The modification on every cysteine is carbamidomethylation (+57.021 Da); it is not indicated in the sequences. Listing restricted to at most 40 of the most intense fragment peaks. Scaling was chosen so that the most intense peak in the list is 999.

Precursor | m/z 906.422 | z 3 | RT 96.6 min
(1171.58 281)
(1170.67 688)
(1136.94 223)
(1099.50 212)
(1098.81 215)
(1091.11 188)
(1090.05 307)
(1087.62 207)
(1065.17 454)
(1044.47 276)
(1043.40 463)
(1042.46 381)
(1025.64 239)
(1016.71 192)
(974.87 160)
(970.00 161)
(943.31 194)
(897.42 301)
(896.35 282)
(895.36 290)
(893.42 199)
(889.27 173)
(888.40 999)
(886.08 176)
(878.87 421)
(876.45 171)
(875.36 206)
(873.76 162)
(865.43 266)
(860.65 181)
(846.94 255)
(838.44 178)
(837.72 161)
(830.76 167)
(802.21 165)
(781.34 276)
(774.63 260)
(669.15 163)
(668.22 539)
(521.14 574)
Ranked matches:
1) TYLPNPEQVQFEEVFDLFCEGR: probable, 90%
PTMs: only the fixed ones
Formula: C123H177N29O39S
Monoisotopic mass: 2716.2479 Da
Share of listed intensity explained: 59%
Cleavages seen: 10 of 21
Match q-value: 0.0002
Order taken from the database: T1-L3, P4-N5, P6-Q8, F11-V14, C19-R22
Peak annotations: 521.14 = y4, 668.22 = y5, 781.34 = y6, 896.35 = y7, 1043.40 = y8, 774.63 = y12++, 838.44 = y13++, 888.40 = y14++, 1065.17 = y17++, 1170.67 = y19++, 943.31 = b8, 1042.46 = b9, 1025.64 = b17++, 1099.50 = b18++, 1090.05 = b18-H2O++, 1016.71 = y16++ or b17-H2O++, 669.15 = y5 iso1, 1044.47 = y8 iso1

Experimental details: The digest was prepared with trypsin. Method used for fragmentation: CID. Fragment tolerance: 0.5 m/z.